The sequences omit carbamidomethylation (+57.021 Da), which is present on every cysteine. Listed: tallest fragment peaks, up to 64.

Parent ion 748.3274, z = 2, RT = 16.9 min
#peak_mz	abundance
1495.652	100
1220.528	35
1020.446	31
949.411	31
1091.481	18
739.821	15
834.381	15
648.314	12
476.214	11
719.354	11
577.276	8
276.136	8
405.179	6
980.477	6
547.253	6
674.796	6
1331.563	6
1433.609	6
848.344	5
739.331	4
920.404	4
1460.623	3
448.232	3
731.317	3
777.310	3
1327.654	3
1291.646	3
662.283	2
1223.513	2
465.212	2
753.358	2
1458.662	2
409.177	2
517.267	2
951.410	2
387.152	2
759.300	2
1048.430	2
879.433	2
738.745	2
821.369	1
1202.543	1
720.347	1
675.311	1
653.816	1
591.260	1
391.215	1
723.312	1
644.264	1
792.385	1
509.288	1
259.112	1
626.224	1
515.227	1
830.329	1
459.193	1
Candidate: FQEAADDAAECIR
Match confidence: 99%
Formula: C61H94N18O24S
Theoretical neutral mass: 1494.6409 Da
Precursor mass error: -0.4 ppm
Share of listed intensity explained: 86%
Backbone bonds with an ion: 10 of 12
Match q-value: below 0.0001
From protein: Hsp70-Hsp90 organising protein (AM588_10003564, W2GQV5)
Protein's organism: Phytophthora nicotianae
Measured neutral mass: 1494.640 Da
Stretches of unproven order: C11-R13
Annotated peaks:
b2-NH3: 259.112
b2: 276.136
int. EAAD: 387.152
b3: 405.179
y7-NH3^2: 409.177
y3: 448.232
b4-NH3: 459.193
b4: 476.214
b5: 547.253
y4: 577.276
b6-H2O: 644.264
y5: 648.314
b6: 662.283
y12^2: 674.796
y6: 719.354
precursor-H2O^2: 739.331
precursor-NH3^2: 739.821
b7-H2O: 759.300
b7: 777.310
b8-H2O: 830.329
y7: 834.381
b8: 848.344
y8: 949.411
y9: 1020.446
b10: 1048.430
y10: 1091.481
y11: 1220.528
y12-NH3: 1331.563
precursor: 1495.652
Probably co-isolated: TSSQITSDVIGNM[Oxidation]K [z=2] - y4 465.212, b5 517.267, y8 879.433, y9 980.477

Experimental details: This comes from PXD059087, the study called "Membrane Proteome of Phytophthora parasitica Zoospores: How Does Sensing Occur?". Sample source (organism): Phytophthora nicotianae. Enzyme used for proteolysis: trypsin. Acquisition instrument: timsTOF Pro.